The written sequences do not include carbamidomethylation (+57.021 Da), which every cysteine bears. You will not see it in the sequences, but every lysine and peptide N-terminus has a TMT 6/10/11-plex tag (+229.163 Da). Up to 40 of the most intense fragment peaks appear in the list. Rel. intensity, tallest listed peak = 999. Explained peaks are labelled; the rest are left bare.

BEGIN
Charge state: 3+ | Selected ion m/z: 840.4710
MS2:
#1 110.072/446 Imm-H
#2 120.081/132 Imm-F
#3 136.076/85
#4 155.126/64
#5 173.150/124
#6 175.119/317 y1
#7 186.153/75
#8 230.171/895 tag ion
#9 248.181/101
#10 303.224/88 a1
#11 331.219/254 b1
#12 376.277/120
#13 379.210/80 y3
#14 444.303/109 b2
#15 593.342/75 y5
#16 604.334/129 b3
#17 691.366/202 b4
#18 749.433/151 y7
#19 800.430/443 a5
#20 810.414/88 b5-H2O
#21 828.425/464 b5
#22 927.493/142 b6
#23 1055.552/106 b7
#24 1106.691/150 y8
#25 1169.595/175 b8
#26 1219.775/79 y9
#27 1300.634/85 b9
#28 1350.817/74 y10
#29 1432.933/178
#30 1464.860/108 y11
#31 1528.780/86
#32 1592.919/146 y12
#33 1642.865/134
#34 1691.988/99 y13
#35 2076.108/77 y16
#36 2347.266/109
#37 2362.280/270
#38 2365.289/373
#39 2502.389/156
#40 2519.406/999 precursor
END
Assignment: TICSHVQNMIKGVTLGFR
Assignment confidence: almost certain, 99%
Other candidates: none close
PTMs: only the fixed ones | Elemental formula: C105[13C]8H189N29[15N]2O29S2 | Intensity explained: 77% | Bond coverage: 14 of 17 | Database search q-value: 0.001 | From protein: Large ribosomal subunit protein uL6 (RPL9, P32969) | Protein's organism: Homo sapiens | Neutral mass: 2518.391 Da | Residues the ladder does not order: G12-V13, T14-L15, G16-F17

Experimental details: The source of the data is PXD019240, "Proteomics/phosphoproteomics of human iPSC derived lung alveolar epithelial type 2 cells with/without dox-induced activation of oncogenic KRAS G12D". Organism: Homo sapiens. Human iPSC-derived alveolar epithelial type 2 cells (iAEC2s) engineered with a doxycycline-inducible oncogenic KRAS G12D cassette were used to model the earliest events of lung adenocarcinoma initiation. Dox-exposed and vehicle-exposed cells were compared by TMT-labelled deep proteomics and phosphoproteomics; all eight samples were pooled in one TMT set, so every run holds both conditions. The sample: strain: iPSC line with NKX2-1 GFP and SFTPC tdTomato reporters; material: iPSC-derived alveolar epithelial type 2 cells; genotype: doxycycline-inducible KRAS G12D in AAVS1; extract: whole proteome; tmt mix: doxycycline vs vehicle. Proteins were proteolysed with trypsin. Measurements were performed with Q Exactive HF-X as the instrument. Processing: isotope clusters collapsed and converted to charge 1; other peaks left as measured.